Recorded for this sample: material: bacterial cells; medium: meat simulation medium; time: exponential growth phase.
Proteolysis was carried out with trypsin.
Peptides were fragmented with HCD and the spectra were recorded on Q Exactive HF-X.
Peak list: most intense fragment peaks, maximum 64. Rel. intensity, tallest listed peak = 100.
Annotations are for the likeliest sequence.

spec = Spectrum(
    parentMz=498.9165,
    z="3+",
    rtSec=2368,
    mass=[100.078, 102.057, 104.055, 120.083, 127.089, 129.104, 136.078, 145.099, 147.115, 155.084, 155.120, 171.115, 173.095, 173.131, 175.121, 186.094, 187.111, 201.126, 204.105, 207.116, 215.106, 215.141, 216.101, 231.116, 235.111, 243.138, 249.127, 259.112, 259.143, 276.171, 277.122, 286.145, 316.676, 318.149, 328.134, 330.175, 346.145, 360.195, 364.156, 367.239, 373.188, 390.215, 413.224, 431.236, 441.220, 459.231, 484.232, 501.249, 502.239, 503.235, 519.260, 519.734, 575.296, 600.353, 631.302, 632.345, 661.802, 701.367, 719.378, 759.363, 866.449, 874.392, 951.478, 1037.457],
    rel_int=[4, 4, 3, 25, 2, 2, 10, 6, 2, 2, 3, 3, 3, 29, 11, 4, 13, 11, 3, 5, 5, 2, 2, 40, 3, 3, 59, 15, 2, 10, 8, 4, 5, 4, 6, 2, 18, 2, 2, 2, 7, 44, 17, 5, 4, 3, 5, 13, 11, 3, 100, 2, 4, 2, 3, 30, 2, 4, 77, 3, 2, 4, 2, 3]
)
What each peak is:
y1 +K: 147.115
y7: 951.478
y9++ +PT: 575.296
b2 +DV: 215.106
b3 +M: 346.145
y1-H2O: 129.104
b3-H2O: 328.134
a2: 187.111
a3: 318.149
M immonium: 104.055
Y immonium: 136.078
Candidate peptides:
#1 DVMPTYYHNNLK - very likely, 85%
PTMs: none | Molecular formula: C67H99N17O20S | Intensity explained: 10% | Protein: Uncharacterized protein (CNY62_02905, A0A291BW23) | Residues: 860-871 | Precursor neutral mass: 1493.728 Da | Order taken from the database: D1-V2, P4-T5, Y6-L11
Apparently also in the isolation window: EFSLENTR/2 at m/z 498.25, with y1 175.121, y2 276.171, b2 277.122, b3 364.156, y3 390.215, y4 519.260, y5 632.345, y6 719.378, y7 866.449